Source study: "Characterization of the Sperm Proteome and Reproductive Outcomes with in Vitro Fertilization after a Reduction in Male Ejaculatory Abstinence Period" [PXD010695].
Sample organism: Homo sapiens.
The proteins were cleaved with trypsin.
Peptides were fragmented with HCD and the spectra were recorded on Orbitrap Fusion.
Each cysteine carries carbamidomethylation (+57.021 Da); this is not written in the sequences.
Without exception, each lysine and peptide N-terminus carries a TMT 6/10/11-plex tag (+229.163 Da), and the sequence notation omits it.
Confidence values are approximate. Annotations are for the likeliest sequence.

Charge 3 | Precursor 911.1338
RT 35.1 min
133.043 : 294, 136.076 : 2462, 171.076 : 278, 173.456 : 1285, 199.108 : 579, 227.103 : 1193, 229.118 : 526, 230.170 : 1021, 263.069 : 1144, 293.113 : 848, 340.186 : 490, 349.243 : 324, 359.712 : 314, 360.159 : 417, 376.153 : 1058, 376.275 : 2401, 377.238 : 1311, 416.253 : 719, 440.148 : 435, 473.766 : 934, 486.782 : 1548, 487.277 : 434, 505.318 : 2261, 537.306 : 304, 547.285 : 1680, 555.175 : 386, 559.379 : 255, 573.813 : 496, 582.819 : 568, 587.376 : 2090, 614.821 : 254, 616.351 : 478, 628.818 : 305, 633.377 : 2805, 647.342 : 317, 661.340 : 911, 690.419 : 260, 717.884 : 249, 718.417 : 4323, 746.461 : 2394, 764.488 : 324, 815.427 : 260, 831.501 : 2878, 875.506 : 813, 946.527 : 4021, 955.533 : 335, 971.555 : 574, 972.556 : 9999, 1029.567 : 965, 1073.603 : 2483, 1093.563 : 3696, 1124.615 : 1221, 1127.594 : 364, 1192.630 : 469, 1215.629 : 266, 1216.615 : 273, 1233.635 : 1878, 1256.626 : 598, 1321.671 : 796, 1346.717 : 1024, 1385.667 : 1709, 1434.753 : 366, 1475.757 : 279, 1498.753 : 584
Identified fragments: 376.275 y1 +K, 505.318 y2 +E, 633.377 y3 +Q, 746.461 y4 +L, 875.506 y5 +E, 972.556 y6 +P, 486.782 y6++, 1073.603 y7 +T, 537.306 y7++, 1233.635 y8 +C, 1346.717 y9 +L, 1475.757 y10 +E, 377.238 b1 +F, 587.376 b3 +PL, 718.417 b4 +M, 831.501 b5 +L, 946.527 b6 +D, 1093.563 b7 +M[+15.9949], 1256.626 b8 +Y, 1385.667 b9 +E, 1498.753 b10 +L, 616.351 y3-NH3, 955.533 y6-NH3, 1215.629 y8-H2O, 1216.615 y8-NH3, 1029.567 b7-CH4SO, 1192.630 b8-CH4SO, 1321.671 b9-CH4SO, 1434.753 b10-CH4SO, 349.243 a1, 559.379 a3, 690.419 a4, 199.108 internal TP, 227.103 internal PE, 229.118 internal LD, 263.069 internal DM[+15.9949], 293.113 internal YE, 340.186 internal PEL, 360.159 internal MLD, 376.153 internal LDM[+15.9949], 440.148 internal M[+15.9949]YE, 555.175 internal DM[+15.9949]YE, 133.043 imm C(cam), 136.076 imm Y, 230.170 tag ion
Sequences that fit:
1. FPLMLDM[+15.9949]YELCTPELQEK: 99%
Modified residues: oxidation on M7 | Chemical formula: C117[13C]8H197N23[15N]2O36S3 | Monoisotopic mass: 2730.3724 Da | Error: +2.6 ppm | Intensity explained: 85% | Cleavages seen: 16 of 17 | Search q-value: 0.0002 | Protein: Ubiquitin carboxyl-terminal hydrolase 14 (USP14, P54578) | Residues: 349-366 | Protein's organism: Homo sapiens | Measured neutral mass: 2730.380 Da | Order not fixed by the main ion series: P2-L3